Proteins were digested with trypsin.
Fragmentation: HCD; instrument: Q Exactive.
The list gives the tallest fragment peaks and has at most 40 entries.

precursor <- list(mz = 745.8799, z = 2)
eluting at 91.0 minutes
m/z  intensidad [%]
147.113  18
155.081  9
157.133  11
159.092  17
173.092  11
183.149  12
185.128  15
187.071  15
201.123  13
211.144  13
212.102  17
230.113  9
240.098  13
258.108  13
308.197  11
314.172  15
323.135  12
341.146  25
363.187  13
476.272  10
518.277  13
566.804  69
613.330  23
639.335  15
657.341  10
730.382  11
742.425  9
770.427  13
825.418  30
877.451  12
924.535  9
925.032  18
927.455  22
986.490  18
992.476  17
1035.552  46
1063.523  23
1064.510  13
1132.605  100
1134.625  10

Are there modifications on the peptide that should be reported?
No, there is none to report.

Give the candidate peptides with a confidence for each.
  EGATPPIWYLTDK | almost certain, 99%

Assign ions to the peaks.
147.113 y(1) | 155.081 int AT-H2O | 159.092 immonium W | 173.092 int AT | 183.149 int PI-CO | 187.071 b(2) | 211.144 int PI | 230.113 a(3) | 240.098 b(3)-H2O | 258.108 b(3) | 308.197 int PPI | 341.146 b(4)-H2O | 363.187 y(3) | 476.272 y(4) | 518.277 y(8)^2 | 566.804 y(9)^2 | 639.335 y(5) | 657.341 int PPIWY | 770.427 int PPIWYL | 825.418 y(6) | 1035.552 y(8) | 1132.605 y(9)